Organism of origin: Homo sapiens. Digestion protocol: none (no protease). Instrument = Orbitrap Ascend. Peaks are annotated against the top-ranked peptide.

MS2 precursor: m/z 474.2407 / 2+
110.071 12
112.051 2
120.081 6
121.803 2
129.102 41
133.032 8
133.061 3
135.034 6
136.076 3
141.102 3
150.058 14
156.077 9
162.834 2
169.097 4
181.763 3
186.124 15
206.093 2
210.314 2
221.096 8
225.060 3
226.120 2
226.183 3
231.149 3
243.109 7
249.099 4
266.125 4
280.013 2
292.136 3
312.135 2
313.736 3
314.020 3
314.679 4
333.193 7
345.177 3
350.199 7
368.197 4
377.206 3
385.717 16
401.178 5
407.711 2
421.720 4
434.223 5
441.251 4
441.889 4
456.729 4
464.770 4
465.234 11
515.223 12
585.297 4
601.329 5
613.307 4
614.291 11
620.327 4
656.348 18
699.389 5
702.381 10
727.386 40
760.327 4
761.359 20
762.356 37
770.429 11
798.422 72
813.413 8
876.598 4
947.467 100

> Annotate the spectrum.
y1+ (150.058) | y2+ (221.096) | y3+ (292.136) | y7+ (762.356) | b2+ (186.124) | b6+ (656.348) | b7+ (727.386) | b8+ (798.422) | b2-NH3+ (169.097) | a7+ (699.389) | a8+ (770.429) | precursor-H2O++ (465.234) | precursor+ (947.467)

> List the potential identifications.
GKNRAEAAM
Estimated confidence: very high, 99%
Not ruled out: none

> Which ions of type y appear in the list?
y1, y2, y3 and y7.

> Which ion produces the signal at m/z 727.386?
That's b7+ at m/z 727.386, in other words the first 7 residues (GKNRAEA), charge 1+.

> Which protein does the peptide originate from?
NEDD8-activating enzyme E1 regulatory subunit (NAE1, Q13564), residues 82 to 90.